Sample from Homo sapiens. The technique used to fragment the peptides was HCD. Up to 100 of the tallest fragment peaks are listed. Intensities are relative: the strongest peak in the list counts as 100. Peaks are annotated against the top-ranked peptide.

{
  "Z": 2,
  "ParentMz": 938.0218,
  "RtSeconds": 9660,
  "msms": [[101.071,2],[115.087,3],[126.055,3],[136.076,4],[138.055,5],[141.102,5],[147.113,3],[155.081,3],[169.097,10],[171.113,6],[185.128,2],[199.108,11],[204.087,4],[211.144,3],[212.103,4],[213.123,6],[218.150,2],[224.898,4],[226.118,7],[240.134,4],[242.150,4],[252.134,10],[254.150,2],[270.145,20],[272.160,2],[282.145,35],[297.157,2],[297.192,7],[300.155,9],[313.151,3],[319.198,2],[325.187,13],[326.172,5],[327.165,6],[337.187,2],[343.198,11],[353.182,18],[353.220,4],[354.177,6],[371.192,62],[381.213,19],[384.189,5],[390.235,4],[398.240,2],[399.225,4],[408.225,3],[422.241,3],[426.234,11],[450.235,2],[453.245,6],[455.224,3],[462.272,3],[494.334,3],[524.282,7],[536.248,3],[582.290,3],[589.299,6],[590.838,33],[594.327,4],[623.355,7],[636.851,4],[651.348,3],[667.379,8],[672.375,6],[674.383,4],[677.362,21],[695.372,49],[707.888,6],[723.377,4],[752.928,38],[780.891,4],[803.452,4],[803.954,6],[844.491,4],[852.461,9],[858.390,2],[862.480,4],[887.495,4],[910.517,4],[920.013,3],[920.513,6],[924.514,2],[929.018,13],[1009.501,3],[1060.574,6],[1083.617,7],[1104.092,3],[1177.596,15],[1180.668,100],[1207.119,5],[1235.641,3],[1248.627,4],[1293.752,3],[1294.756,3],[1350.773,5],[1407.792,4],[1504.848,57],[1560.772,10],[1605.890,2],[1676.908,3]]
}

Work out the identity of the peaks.
1180.668 y14
371.192 b4
1504.848 y18
695.372 b8
752.928 y18^2
590.838 y14^2
677.362 b8-H2O
270.145 b3
353.182 b4-H2O
929.018 precursor-H2O^2
325.187 int. PGGL
343.198 a4
199.108 b2
169.097 int. PA
252.134 b3-H2O
667.379 y16-NH3^2
1083.617 y13
171.113 a2
803.954 y19^2 M+1
327.165 int. ATPG
1350.773 y16
141.102 int. PA-CO
1407.792 y17
887.495 y21^2
803.452 y19^2
674.383 y8
240.134 int. PAA
212.103 int. PGG
844.491 y10
390.235 y4
242.150 a3
155.081 int. PG
408.225 int. PPAAA
147.113 y1
1294.756 y15 M+1
422.241 int. PGGLP
313.151 int. TPGG
211.144 int. LP
582.290 b7
1293.752 y15
319.198 y3
1605.890 y19
450.235 b5-H2O
337.187 int. PPAA
218.150 y2

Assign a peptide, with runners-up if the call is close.
- TPATPGGLPPAAAVAAAAATAK 99%

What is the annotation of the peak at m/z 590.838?
The peak at m/z 590.838 comes from y14^2, that is, the last 14 residues (PPAAAVAAAAATAK), charge 2+.

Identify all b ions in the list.
b2, b3, b4, b7 and b8.